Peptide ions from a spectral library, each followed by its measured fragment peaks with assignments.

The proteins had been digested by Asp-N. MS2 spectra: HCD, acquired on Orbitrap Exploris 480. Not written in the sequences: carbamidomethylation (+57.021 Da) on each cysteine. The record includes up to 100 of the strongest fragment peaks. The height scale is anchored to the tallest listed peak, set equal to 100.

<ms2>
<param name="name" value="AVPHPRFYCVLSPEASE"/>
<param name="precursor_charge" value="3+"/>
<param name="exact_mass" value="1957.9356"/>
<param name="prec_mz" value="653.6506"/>
<mass>120.081 129.102 130.050 131.082 136.076 138.241 143.082 143.118 148.061 148.068 156.077 157.134 159.077 166.062 171.077 171.113 175.071 185.092 193.204 199.072 199.108 201.124 207.125 216.134 217.082 227.102 230.150 235.093 235.119 240.135 251.103 253.129 279.098 288.119 298.140 306.131 314.135 385.172 390.345 405.224 405.899 479.721 512.674 514.216 529.258 532.225 564.773 585.800 600.308 600.816 614.308 620.312 629.314 639.799 647.329 657.356 670.855 677.841 705.364 714.366 724.322 733.950 742.359 742.864 745.378 790.469 798.412 827.417 840.003 950.447 1005.494 1023.506 1057.497 1170.591 1227.615 1239.611 1240.611 1249.603 1312.704 1320.650 1340.703 1399.736 1409.724 1427.726</mass>
<ab>14 79 33 9 23 7 8 40 100 9 23 7 12 12 7 15 8 11 6 16 23 8 13 10 28 37 7 94 61 8 10 33 7 7 37 9 13 10 6 10 6 20 6 8 26 8 7 24 9 15 35 25 46 8 6 7 21 8 20 38 9 7 16 21 7 14 10 15 14 13 11 13 8 13 21 11 14 12 8 8 21 9 18 28</ab>
<label>"imm F" "" "y(1)-H2O" "" "imm Y" "" "" "a(2)" "y(1)" "" "" "" "" "" "" "b(2)" "" "" "" "" "" "" "" "" "y(2)-H2O" "" "" "y(2)" "" "" "" "" "" "y(3)-H2O" "int PEA" "y(3)" "int SPE" "int SPEA" "" "b(4)" "" "" "" "y(5)-H2O" "" "y(5)" "b(9)(2+)" "" "" "" "b(10)(2+)" "" "" "" "" "" "b(11)(2+)" "" "b(12)-H2O(2+)" "b(12)(2+)" "int PRFYC" "" "" "" "" "" "" "b(14)(2+)" "" "" "" "" "" "" "b(10)" "" "" "" "a(11)" "" "b(11)" "a(12)" "b(12)-H2O" "b(12)"</label>
</ms2>
Certainty: near certain